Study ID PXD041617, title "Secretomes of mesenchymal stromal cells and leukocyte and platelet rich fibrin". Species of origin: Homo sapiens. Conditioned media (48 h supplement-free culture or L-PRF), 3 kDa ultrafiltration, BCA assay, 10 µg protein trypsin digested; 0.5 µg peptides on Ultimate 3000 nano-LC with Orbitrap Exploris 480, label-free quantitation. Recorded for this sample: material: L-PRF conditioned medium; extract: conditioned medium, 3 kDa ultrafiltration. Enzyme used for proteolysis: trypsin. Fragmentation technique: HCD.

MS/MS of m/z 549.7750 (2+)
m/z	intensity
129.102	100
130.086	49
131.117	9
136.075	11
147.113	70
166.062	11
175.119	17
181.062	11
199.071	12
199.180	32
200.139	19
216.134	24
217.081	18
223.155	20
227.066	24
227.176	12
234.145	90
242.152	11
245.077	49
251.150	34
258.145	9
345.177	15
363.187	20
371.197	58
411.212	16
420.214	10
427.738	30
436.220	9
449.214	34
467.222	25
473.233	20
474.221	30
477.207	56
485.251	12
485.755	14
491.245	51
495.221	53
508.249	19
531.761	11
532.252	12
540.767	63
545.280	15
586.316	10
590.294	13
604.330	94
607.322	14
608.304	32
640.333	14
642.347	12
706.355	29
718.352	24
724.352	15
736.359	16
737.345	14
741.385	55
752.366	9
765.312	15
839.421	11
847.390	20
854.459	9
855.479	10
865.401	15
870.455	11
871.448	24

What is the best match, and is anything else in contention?
EDLHIQESK [99%]

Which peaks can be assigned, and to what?
y1+: 147.113
y2+: 234.145
y3+: 363.187
y4+: 491.245
y5+: 604.330
y6+: 741.385
y6++: 371.197
y7+: 854.459
y7++: 427.738
y8++: 485.251
b2+: 245.077
b4+: 495.221
b5+: 608.304
b6+: 736.359
b7+: 865.401
y1-H2O+: 129.102
y1-NH3+: 130.086
y2-H2O+: 216.134
y3-H2O+: 345.177
y4-H2O+: 473.233
y4-NH3+: 474.221
y5-H2O+: 586.316
y6-NH3+: 724.352
b2-H2O+: 227.066
b4-H2O+: 477.207
b5-H2O+: 590.294
b6-H2O+: 718.352
b7-H2O+: 847.390
a2+: 217.081
a4+: 467.222
precursor-H2O++: 540.767
int. LH-CO: 223.155
int. IQ: 242.152
int. LH: 251.150
int. HIQE: 508.249
y8++ 13C: 485.755

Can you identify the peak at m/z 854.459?
m/z 854.459 is labelled y7+, which refers to the last 7 residues (LHIQESK), charge 1+.

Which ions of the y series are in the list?
y1, y2, y3, y4, y5, y6, y7 and y8.

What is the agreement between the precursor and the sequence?
A theoretical m/z of 549.7749 puts the error at +0.1 ppm.